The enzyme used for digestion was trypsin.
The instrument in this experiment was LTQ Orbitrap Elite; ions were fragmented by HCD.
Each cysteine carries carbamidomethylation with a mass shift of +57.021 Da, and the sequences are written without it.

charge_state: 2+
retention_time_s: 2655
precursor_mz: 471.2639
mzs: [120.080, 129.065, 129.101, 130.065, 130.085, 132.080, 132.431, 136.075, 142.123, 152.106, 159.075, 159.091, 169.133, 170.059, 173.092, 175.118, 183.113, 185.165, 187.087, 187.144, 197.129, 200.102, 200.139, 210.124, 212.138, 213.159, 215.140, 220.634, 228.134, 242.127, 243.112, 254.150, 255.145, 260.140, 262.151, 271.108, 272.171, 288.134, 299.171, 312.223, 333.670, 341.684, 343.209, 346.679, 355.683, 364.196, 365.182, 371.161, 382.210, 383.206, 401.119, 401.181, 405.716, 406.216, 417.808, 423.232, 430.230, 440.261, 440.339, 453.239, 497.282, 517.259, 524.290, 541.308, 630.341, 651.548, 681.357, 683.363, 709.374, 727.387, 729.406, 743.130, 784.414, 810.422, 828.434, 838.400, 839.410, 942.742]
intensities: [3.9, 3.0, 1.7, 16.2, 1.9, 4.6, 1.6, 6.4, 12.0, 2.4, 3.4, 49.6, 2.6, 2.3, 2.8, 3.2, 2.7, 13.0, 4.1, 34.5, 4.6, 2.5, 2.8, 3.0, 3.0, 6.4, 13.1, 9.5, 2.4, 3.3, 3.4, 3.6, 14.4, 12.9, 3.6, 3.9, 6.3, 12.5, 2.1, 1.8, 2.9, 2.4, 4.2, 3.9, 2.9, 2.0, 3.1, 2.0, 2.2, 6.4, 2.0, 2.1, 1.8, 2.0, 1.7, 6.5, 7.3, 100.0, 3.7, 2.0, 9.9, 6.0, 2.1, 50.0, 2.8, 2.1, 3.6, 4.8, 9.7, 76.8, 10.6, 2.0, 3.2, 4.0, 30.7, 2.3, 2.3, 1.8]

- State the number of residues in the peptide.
  The peptide has 8 residues.

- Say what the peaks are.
  175.12 [y1 +R], 272.17 [y2 +P], 343.21 [y3 +A], 440.26 [y4 +P], 220.63 [y4++], 541.31 [y5 +T], 727.39 [y6 +W], 364.20 [y6++], 828.43 [y7 +T], 215.14 [b2 +IT], 255.15 [y2-NH3], 423.23 [y4-NH3], 262.15 [y5-H2O++], 709.37 [y6-H2O], 355.68 [y6-NH3++], 810.42 [y7-H2O], 405.72 [y7-H2O++], 197.13 [b2-H2O], 383.21 [b3-H2O], 187.14 [a2], 260.14 [internal-TW-CO], 288.13 [internal-TW], 159.09 [immonium W]

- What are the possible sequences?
  ITWTPAPR
Confidence in the match: 0.99
Competing matches: none

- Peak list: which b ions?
  b2.